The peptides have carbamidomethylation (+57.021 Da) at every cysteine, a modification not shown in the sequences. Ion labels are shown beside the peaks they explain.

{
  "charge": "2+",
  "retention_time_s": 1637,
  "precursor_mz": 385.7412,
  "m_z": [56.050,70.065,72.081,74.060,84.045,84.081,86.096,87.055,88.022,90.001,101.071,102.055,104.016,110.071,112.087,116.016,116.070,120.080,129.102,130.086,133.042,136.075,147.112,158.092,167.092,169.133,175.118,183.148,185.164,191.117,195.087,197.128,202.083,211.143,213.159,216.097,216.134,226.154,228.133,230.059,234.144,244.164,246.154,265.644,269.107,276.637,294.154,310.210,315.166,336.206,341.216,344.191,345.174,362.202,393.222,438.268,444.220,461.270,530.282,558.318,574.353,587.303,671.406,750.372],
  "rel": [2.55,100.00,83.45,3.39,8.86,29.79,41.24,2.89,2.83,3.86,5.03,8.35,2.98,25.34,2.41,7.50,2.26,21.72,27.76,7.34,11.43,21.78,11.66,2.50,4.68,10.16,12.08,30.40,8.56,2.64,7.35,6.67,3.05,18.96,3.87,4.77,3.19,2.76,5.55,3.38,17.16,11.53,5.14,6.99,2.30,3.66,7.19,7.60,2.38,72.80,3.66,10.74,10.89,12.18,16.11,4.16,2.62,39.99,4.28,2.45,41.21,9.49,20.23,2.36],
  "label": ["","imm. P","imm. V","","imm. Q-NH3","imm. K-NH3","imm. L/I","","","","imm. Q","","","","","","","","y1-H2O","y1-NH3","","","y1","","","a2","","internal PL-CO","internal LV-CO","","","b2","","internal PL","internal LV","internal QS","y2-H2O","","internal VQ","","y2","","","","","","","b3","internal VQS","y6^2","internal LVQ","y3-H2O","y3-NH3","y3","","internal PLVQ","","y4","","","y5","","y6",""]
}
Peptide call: VPLVQSK
Match probability: 99%
Next best: none
Mods: none | Formula: C35H63N9O10 | Theoretical neutral mass: 769.4698 Da | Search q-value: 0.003 | Neutral mass: 769.468 Da

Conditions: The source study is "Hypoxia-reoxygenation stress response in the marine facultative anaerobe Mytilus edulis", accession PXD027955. The sample is from Mytilus edulis. Conditions of this sample: material: digestive gland mitochondria; extract: phosphoprotein enrichment; treatment: normoxic control. Cleavage enzyme: trypsin. The data come from Q Exactive.